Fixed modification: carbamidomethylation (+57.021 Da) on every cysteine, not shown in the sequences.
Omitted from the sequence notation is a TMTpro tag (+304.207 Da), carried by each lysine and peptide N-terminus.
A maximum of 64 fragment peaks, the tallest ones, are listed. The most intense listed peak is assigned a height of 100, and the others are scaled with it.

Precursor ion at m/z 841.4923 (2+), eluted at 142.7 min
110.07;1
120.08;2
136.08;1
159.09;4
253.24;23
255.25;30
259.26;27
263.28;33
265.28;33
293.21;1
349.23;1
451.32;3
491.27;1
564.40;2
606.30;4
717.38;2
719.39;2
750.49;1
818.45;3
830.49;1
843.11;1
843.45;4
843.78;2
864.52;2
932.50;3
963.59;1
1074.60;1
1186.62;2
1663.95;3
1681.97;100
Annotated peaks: prec (1681.97), b3 (606.30), imm. W (159.09), y1 (451.32), b5 (818.45), b6 (932.50), b4 (719.39), y4 (864.52), y2 (564.40), y5 (963.59), y3 (750.49), b2 (491.27)
Top candidate: ADDIVNWLK (confidence 90%)
Modifications: only the fixed ones
Precursor mass error: +0.3 ppm
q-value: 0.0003
Cleavage: one end was not made by the enzyme

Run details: The sample was sourced from Cricetulus griseus. Conditions of this sample: run type: fraction series; strain: CHO-K1 GS; material: cells; extract: tryptic peptides, high pH reversed-phase fraction; fraction: fraction 3. Peptides were generated by digestion with trypsin. Recorded on timsTOF Pro.